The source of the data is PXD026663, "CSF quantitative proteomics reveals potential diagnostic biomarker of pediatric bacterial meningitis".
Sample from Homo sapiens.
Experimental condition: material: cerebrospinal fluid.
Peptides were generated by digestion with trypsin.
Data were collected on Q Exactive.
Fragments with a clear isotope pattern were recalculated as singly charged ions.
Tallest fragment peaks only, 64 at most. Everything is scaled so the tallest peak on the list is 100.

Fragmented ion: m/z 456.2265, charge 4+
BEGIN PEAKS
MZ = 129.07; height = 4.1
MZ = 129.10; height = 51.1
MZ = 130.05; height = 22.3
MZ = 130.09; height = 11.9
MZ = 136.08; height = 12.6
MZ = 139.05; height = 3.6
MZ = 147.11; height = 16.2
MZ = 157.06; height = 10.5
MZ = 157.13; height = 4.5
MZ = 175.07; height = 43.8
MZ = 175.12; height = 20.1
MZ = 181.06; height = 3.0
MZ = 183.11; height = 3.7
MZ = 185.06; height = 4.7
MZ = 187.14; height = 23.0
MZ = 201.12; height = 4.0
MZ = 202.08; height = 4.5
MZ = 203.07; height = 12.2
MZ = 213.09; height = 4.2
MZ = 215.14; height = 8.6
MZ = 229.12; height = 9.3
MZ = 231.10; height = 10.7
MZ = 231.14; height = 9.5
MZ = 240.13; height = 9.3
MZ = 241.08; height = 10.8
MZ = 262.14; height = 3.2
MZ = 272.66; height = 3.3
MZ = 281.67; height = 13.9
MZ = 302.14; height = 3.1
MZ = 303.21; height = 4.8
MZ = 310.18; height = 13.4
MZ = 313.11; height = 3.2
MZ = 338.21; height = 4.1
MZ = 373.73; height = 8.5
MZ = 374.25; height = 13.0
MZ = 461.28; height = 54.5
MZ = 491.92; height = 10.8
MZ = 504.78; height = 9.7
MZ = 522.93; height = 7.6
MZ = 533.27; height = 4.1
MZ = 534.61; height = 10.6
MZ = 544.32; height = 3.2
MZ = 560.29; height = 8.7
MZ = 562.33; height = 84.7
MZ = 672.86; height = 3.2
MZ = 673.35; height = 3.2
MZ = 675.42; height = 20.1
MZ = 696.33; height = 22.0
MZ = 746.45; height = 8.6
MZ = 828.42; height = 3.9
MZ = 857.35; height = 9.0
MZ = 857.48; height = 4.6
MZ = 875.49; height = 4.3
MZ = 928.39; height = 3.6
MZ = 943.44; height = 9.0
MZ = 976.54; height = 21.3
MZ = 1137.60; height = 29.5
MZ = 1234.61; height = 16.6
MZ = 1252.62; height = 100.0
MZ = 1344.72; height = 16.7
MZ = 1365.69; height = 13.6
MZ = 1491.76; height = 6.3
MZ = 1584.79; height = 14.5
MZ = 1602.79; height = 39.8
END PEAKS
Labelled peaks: y1 +R at 175.12; y2 +K at 303.21; y3 +A at 374.25; y4 +S at 461.28; y4^2 at 231.14; y5 +T at 562.33; y5^2 at 281.67; y6 +L at 675.42; y6^2 at 338.21; y7 +A at 746.45; y7^2 at 373.73; y8 +E at 875.49; y9 +T at 976.54; y13 at 1491.76; b2 +DS at 203.07; y5-18 at 544.32; y5-18^2 at 272.66; y8-18 at 857.48; y12-18 at 1344.72; y12-18^2 at 672.86; y12-17^2 at 673.35; y14-17 at 1602.79; b2-18 at 185.06; b3-18 at 313.11; a2 at 175.07; int. LT-28 at 187.14; int. TE-18 at 213.09; int. LT at 215.14; int. TE at 231.10; int. TEA at 302.14
Shortlist:
  DSQEEEKTEALTSAKR (prob. 0.99)
Elemental formula: C73H124N22O32
Error: +0.9 ppm
Explained intensity: 49%
Bond coverage: 11 of 15
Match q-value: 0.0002
Residues the ladder does not order: D1-S2, E4-K7